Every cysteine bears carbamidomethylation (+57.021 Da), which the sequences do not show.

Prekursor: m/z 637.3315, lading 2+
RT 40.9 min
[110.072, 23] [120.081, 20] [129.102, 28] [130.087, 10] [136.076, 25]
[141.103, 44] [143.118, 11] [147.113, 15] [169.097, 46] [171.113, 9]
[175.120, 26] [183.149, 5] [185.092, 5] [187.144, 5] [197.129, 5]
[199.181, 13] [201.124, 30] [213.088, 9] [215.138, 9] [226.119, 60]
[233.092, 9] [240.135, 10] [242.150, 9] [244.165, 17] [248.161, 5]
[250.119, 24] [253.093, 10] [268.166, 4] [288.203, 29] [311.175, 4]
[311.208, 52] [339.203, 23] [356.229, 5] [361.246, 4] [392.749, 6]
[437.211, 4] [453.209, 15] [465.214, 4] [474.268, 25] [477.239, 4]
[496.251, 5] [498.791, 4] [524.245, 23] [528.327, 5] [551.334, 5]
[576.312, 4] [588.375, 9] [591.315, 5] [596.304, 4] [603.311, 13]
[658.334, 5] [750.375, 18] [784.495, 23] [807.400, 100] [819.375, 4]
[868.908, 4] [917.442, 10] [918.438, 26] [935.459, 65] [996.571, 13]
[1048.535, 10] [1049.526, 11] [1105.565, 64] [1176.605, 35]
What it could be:
#1 PAGLQGFEGELR (confident)
PTMs: none; Calculated mass: 1272.6463 Da; Protein: DDB1- and CUL4-associated factor 12-like protein 2 (DCAF12L2, Q5VW00); Observed mass: 1272.648 Da; Residues the ladder does not order: G9-E10
Annotated peaks: 120.081: imm(F), 141.103: a2, 143.118: internal GL-CO, 169.097: b2, 171.113: internal GL, 175.120: y1, 226.119: b3, 242.150: internal LQ, 288.203: y2, 311.208: a4, 339.203: b4, 474.268: y4, 603.311: y5, 750.375: y6, 807.400: y7, 917.442: y8-H2O, 918.438: y8-NH3, 935.459: y8, 1048.535: y9, 1105.565: y10, 1176.605: y11

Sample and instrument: Sample organism: Homo sapiens. Fragmentation: HCD.